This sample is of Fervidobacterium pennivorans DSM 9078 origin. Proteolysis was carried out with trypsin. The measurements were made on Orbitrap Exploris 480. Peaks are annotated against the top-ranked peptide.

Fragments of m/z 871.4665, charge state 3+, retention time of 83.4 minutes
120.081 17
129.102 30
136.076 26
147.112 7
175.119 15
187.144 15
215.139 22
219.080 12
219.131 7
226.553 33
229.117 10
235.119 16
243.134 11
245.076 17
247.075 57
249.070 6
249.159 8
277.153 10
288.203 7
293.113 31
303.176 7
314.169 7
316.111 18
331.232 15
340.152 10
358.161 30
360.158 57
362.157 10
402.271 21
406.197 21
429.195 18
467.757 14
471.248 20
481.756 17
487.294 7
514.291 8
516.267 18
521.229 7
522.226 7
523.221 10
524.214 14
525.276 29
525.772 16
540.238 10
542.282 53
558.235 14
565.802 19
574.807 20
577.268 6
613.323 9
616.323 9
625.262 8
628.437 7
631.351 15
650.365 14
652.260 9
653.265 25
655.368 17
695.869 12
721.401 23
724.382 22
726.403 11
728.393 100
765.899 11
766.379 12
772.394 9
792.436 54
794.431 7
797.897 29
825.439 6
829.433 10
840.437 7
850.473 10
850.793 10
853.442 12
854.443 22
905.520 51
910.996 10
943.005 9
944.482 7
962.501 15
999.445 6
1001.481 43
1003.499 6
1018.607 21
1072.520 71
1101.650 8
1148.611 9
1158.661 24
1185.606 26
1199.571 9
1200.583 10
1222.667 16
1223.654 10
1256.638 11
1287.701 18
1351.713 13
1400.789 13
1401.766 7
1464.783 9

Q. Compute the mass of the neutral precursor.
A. Evaluating 3 × (m/z − 1.00728) gives 2611.378 Da.

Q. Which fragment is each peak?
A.
175.119	y1+
303.176	y3+
487.294	y5+
650.365	y6+
721.401	y7+
792.436	y8+
905.520	y9+
1018.607	y10+
1222.667	y12+
1351.713	y13+
1464.783	y14+
943.005	y18++
215.139	b2+
728.393	b6+
825.439	b7+
962.501	b8+
481.756	b8++
525.276	b9++
1148.611	b10+
574.807	b10++
631.351	b11++
695.869	b12++
724.382	b13++
797.897	b14++
854.443	b15++
910.996	b16++
1158.661	y12-CH4SO+
1287.701	y13-CH4SO+
1400.789	y14-CH4SO+
944.482	b8-H2O+
516.267	b9-H2O++
565.802	b10-H2O++
187.144	a2+
136.076	immonium Y

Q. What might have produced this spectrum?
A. TLLERDPHSVLEGM(ox)IIAAYAIGAR [confident, 99%]

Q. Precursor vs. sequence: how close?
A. Compared with the calculated m/z (871.4670), the error amounts to -0.6 ppm.

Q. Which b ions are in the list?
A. b2, b6, b7, b8, b9, b10, b11, b12, b13, b14, b15 and b16.

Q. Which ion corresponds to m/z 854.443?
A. The peak at m/z 854.443 comes from b15++, that is, the first 15 residues (TLLERDPHSVLEGMI), charge 2+.

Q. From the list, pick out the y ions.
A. y1, y3, y5, y6, y7, y8, y9, y10, y12, y13, y14 and y18.